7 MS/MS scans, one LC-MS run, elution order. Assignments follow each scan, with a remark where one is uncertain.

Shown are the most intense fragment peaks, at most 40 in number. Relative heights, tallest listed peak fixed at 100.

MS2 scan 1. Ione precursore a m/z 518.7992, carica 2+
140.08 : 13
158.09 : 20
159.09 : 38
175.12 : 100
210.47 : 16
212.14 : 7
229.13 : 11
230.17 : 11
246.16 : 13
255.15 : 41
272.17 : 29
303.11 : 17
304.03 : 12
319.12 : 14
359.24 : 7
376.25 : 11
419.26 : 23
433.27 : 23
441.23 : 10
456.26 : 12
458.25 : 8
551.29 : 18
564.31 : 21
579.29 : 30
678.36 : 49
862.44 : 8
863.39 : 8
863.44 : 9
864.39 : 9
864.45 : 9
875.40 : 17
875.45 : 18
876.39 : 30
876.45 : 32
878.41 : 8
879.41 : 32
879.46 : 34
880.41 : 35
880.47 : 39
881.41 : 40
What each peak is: 175.12 y1+, 246.16 y2+, 359.24 y3+, 376.25 b1+, 433.27 b2+, 564.31 b3+, 678.36 b4+, 158.09 y1-NH3+, 229.13 y2-NH3+, 456.26 y4-NH3+, 303.11 int(GMN)
Possible sequences:
#1 [TMTpro]-AGMNIAR, 0.99
Cleavages seen: 6 of 6
Protein's organism: Rattus norvegicus
Measured neutral mass: 1035.584 Da

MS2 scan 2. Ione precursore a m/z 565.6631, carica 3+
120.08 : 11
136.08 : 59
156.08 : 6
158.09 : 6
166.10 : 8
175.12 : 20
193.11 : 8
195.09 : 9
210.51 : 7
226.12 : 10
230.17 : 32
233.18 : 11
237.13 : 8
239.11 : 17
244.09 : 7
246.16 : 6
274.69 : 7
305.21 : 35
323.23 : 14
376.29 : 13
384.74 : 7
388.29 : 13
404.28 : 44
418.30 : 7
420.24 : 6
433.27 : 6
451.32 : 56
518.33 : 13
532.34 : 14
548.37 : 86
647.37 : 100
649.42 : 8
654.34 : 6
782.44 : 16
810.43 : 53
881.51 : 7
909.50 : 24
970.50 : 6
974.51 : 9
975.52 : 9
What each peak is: 451.32 y1+, 548.37 y2+, 274.69 y2++, 649.42 y3+, 404.28 b1+, 532.34 b2+, 647.37 b3+, 810.43 b4+, 909.50 b5+, 384.74 y4-H2O++, 376.29 a1+, 782.44 a4+, 881.51 a5+, 237.13 int(VH), 239.11 int(HT), 244.09 int(QD), 136.08 immonium Y, 305.21 whole tag
Possible sequences:
#1 [TMTpro]-VQDYVHTPK[TMTpro], 0.99
Cleavages seen: 8 of 8
Protein's organism: Rattus norvegicus
Measured neutral mass: 1693.967 Da

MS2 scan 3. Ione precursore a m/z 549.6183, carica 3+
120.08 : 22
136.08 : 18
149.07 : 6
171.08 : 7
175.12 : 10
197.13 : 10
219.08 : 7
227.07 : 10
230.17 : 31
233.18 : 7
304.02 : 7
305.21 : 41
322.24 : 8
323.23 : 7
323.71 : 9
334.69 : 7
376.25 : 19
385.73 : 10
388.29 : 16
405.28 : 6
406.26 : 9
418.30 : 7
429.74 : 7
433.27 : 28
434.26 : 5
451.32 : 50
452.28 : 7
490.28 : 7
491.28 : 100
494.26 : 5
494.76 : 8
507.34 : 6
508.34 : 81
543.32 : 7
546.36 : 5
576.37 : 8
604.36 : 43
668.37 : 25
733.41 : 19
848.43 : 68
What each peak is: 451.32 y1+, 508.34 y2+, 668.37 y3+, 334.69 y3++, 376.25 b1+, 491.28 b2+, 604.36 b3+, 733.41 b4+, 848.43 b5+, 576.37 a3+, 305.21 whole tag
Possible sequences:
#1 [TMTpro]-ADLEDMC[Carbamidomethyl]GK[TMTpro], 0.99
Cleavages seen: 8 of 8
Protein's organism: Rattus norvegicus
Measured neutral mass: 1645.833 Da

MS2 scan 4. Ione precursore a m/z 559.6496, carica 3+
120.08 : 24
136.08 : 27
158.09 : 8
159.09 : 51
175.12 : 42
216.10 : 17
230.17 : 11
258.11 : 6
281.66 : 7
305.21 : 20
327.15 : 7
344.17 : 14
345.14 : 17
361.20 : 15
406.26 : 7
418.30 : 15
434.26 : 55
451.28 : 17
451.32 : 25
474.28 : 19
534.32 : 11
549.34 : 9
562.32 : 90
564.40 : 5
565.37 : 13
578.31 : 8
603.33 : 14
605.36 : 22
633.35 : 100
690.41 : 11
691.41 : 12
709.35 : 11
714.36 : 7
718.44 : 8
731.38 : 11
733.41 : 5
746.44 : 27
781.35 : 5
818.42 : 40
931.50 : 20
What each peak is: 175.12 y1+, 361.20 y2+, 474.28 y3+, 603.33 y4+, 731.38 y5+, 818.42 y6+, 931.50 y7+, 434.26 b1+, 562.32 b2+, 633.35 b3+, 746.44 b4+, 158.09 y1-NH3+, 344.17 y2-NH3+, 714.36 y5-NH3+, 406.26 a1+, 534.32 a2+, 605.36 a3+, 718.44 a4+, 216.10 int(SQ), 258.11 int(QE), 345.14 int(SQE), 159.09 immonium W, 305.21 whole tag
Possible sequences:
#1 [TMTpro]-EQALLSQELWR, 0.99
Cleavages seen: 10 of 10
Protein's organism: Rattus norvegicus
Measured neutral mass: 1675.927 Da

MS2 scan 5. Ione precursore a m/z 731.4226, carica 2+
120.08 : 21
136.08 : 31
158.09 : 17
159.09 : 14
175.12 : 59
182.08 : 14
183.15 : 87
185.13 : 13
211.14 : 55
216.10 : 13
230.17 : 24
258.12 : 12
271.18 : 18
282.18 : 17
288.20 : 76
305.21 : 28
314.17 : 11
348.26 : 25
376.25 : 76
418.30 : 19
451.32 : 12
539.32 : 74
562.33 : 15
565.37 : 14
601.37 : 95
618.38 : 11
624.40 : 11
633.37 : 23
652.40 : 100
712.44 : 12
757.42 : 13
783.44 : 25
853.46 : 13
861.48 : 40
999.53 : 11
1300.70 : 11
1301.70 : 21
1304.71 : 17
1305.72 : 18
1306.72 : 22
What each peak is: 175.12 y1+, 288.20 y2+, 601.37 y5+, 376.25 b1+, 562.33 b2+, 633.37 b3+, 861.48 b5+, 158.09 y1-NH3+, 271.18 y2-NH3+, 348.26 a1+, 314.17 int(IAE), 159.09 immonium W, 305.21 whole tag
Possible sequences:
#1 [TMTpro]-AWALDIAELR, 0.99
Cleavages seen: 6 of 9
Protein's organism: Rattus norvegicus
Measured neutral mass: 1460.831 Da

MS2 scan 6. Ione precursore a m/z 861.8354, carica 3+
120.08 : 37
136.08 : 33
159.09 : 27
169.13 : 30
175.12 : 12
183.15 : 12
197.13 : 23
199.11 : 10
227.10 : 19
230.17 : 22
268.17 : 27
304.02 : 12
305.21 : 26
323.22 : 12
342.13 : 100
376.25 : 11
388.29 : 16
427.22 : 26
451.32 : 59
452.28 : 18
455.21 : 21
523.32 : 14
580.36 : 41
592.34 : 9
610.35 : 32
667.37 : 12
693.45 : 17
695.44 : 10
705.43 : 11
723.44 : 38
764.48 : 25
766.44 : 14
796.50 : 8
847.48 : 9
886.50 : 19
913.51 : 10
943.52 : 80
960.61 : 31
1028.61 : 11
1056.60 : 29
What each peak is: 451.32 y1+, 580.36 y2+, 693.45 y3+, 764.48 y4+, 960.61 y6+, 452.28 b1+, 523.32 b2+, 610.35 b3+, 723.44 b4+, 886.50 b5+, 943.52 b6+, 1056.60 b7+, 592.34 b3-H2O+, 705.43 b4-H2O+, 695.44 a4+, 1028.61 a7+, 169.13 int(PV-CO), 197.13 int(PV), 199.11 int(PE-CO), 227.10 int(PE), 268.17 int(GIP), 342.13 int(PED), 455.21 int(IPED), 120.08 immonium F, 136.08 immonium Y, 305.21 whole tag
Possible sequences:
#1 [TMTpro]-FASIYGIPEDIIPVAIEK[TMTpro], 0.50
#2 [TMTpro]-FASLYGIPEDIIPVAIEK[TMTpro], 0.50
Leucine and isoleucine cannot be told apart here.
Measured neutral mass: 2582.484 Da

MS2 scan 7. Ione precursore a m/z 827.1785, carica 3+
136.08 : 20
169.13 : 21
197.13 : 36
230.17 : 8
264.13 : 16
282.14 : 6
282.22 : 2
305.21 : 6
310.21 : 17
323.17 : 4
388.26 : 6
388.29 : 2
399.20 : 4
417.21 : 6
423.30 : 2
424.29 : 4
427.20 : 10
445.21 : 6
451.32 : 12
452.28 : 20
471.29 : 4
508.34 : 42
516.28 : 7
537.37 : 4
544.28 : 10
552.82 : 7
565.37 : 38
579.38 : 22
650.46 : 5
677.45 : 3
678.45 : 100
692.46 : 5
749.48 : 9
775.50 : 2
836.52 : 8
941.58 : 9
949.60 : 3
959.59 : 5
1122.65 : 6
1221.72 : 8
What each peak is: 451.32 y1+, 508.34 y2+, 579.38 y3+, 692.46 y4+, 749.48 y5+, 836.52 y6+, 949.60 y7+, 452.28 b1+, 565.37 b2+, 678.45 b3+, 775.50 b4+, 959.59 b6+, 1122.65 b7+, 1221.72 b8+, 941.58 b6-H2O+, 424.29 a1+, 537.37 a2+, 650.46 a3+, 169.13 int(VP-CO), 197.13 int(VP), 264.13 int(PPS-H2O), 282.14 int(PPS), 310.21 int(PVI), 423.30 int(PVIL), 445.21 int(PPSY), 544.28 int(PPSYV), 136.08 immonium Y, 305.21 whole tag
Possible sequences:
#1 [TMTpro]-FILPPSYVPVILSGLAGK[TMTpro], 0.99
Cleavages seen: 14 of 17
Measured neutral mass: 2478.514 Da

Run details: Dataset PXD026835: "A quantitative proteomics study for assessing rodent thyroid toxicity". The sample was prepared from Rattus norvegicus. Male Wistar rats were fed the direct thyroid toxicant propylthiouracil or the indirect toxicant phenytoin at two doses for 2 or 4 weeks, or 4 weeks plus 2 weeks recovery, with vehicle-diet controls, to study thyroid toxicity by multi-omics. Liver and thyroid proteomes were measured in TMTpro 16-plex mixes, each combining treatment groups, controls and a pooled reference. The runs here are the two fractions of one liver TMT mix. Experimental condition: strain: Wistar (RjHan:WI), male; material: liver; fraction: 1. Peptides were generated by digestion with trypsin. Setup: Q Exactive HF, HCD.